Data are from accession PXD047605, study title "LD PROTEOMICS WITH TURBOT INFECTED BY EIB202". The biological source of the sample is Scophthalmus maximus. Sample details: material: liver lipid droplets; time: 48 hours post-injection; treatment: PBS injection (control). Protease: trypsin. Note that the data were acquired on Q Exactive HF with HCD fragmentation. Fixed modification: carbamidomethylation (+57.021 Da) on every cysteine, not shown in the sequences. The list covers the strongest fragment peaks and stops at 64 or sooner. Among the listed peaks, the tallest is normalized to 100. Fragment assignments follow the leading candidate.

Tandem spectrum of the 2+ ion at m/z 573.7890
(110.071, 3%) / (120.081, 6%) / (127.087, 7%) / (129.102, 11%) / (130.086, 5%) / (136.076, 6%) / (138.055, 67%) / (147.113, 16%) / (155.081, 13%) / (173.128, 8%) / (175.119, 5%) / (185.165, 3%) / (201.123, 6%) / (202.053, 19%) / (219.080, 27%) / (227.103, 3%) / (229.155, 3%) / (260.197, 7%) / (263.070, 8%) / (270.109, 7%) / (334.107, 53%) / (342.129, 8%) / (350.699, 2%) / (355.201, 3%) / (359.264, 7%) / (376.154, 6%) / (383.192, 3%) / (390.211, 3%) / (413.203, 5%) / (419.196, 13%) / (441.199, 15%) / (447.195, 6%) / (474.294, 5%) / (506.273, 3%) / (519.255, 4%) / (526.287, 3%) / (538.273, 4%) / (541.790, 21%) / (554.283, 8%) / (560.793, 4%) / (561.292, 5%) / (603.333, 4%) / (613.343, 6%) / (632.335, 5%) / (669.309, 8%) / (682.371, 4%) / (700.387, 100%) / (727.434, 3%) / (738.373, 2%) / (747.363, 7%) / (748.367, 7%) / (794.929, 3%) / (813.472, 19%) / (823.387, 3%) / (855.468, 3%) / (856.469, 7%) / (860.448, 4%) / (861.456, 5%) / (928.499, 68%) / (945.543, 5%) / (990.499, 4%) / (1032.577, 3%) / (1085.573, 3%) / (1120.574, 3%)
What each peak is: {"y1-H2O": 129.102, "y1-NH3": 130.086, "y1": 147.113, "b2-CH4SO": 155.081, "b2": 219.080, "internal PE": 227.103, "y2": 260.197, "internal M[Oxidation]D": 263.070, "b3-CH4SO": 270.109, "b3": 334.107, "internal PED": 342.129, "y6²⁺": 350.699, "y3": 359.264, "internal M[Oxidation]DL": 376.154, "b4-CH4SO": 383.192, "a4": 419.196, "internal PEDV": 441.199, "b4": 447.195, "y4": 474.294, "y9-CH4SO²⁺": 506.273, "y9²⁺": 538.273, "parent-CH4SO²⁺": 541.790, "internal PEDVI": 554.283, "y5": 603.333, "y6-H2O": 682.371, "y6": 700.387, "y7": 813.472, "b8-CH4SO": 823.387, "y8": 928.499}
Candidates, best first: {"AM[Oxidation]DLPEDVIK": "firm, 99%"}
Modifications: oxidation on M2 | Formula: C49H83N11O18S | Calculated monoisotopic mass: 1145.5638 Da | Error: -0.3 ppm | Backbone bonds with an ion: 9 of 9 | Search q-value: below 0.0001 | Precursor neutral mass: 1145.563 Da | Order not shown by the fragments: none
Likely interfering peptide: RQVQTLEIDLESQR [z=3] - y1 175.119, y3 390.211, y4 519.255, b5 613.343, y5 632.335, y6 747.363, b7 855.468, y7 860.448